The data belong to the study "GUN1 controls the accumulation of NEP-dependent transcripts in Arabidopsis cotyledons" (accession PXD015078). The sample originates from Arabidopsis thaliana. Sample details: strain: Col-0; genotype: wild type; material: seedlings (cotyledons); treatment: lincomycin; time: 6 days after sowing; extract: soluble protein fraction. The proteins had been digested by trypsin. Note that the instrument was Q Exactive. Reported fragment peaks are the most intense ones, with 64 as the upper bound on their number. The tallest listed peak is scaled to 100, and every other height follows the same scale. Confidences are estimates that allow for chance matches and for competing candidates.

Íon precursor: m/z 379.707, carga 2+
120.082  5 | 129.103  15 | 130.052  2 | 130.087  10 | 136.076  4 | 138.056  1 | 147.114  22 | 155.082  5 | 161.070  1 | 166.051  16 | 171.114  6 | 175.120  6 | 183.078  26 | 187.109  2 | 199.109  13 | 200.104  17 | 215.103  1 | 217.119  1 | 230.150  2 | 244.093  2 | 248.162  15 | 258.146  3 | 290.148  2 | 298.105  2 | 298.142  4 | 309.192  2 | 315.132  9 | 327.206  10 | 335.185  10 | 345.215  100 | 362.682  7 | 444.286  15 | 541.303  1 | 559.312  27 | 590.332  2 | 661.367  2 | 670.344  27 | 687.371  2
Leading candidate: AQDVPTK
How sure: 99%
PTMs: none
Bond coverage: 6 of 6
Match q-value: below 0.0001
Annotation: 129.103 y(1)-H2O | 130.087 y(1)-NH3 | 147.114 y(1) | 171.114 internal PT-CO | 183.078 b(2)-NH3 | 187.109 internal DV-CO | 199.109 internal PT | 200.104 b(2) | 215.103 internal DV | 230.150 y(2)-H2O | 244.093 internal QD | 248.162 y(2) | 298.105 b(3)-NH3 | 315.132 b(3) | 327.206 y(3)-H2O | 335.185 y(6)-H2O++ | 345.215 y(3) | 444.286 y(4) | 541.303 y(5)-H2O | 559.312 y(5) | 670.344 y(6)-NH3 | 687.371 y(6)